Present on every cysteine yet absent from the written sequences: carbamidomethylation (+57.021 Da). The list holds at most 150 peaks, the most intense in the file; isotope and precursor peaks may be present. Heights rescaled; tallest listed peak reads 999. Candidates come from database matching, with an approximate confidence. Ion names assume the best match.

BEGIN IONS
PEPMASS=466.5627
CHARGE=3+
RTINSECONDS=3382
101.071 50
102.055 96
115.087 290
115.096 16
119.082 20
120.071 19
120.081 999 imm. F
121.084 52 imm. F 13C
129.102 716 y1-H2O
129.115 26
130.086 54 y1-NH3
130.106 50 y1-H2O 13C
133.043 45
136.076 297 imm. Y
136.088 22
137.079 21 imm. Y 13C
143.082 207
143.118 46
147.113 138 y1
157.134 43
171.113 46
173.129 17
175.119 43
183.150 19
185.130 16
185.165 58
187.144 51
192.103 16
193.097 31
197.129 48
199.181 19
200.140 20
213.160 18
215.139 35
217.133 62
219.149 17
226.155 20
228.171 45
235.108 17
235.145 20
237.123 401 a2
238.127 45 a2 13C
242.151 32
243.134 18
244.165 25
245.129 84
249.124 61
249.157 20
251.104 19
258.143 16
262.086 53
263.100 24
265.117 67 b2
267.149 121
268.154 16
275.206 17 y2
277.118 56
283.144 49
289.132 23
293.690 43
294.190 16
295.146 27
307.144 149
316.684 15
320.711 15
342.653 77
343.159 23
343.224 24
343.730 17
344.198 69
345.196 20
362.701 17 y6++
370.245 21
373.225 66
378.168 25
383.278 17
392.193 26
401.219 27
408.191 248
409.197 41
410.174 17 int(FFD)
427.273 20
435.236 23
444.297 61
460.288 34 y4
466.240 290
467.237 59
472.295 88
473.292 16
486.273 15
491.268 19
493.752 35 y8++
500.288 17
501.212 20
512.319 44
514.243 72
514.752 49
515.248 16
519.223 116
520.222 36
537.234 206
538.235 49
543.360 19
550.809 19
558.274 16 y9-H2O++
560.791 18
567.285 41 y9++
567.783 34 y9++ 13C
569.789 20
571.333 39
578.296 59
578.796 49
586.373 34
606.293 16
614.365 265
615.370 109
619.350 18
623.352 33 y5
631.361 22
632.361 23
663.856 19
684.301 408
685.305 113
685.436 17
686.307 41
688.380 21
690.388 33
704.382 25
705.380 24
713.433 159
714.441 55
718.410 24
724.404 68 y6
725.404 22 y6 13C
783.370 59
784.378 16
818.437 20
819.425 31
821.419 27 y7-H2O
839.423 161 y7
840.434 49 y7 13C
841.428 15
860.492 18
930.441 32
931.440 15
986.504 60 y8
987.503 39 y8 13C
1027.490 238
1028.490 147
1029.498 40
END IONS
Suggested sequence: TYFFDTYNAKK - firm
Calculated mass: 1396.6663 Da
Bond coverage: 8 of 10
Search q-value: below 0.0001
Probably mixed in: AAVKPFVFETCK (3+, m/z 466.25): b2 at 143.082; b3 at 242.151; y2 at 307.144; b4 at 370.245; y3 at 408.191; y4 at 537.234; b6 at 614.365; y5 at 684.301; b7 at 713.433; y6 at 783.370; y7 at 930.441; y8 at 1027.490

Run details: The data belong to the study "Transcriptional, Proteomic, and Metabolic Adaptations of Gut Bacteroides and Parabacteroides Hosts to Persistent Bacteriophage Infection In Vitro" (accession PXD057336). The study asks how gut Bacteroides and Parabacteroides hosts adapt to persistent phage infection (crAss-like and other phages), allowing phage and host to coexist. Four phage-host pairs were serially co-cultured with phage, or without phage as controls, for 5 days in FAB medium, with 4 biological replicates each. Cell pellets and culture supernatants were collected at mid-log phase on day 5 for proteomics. Proteolytic enzyme: trypsin. The spectra come from Orbitrap Exploris 480, and fragmentation was by HCD.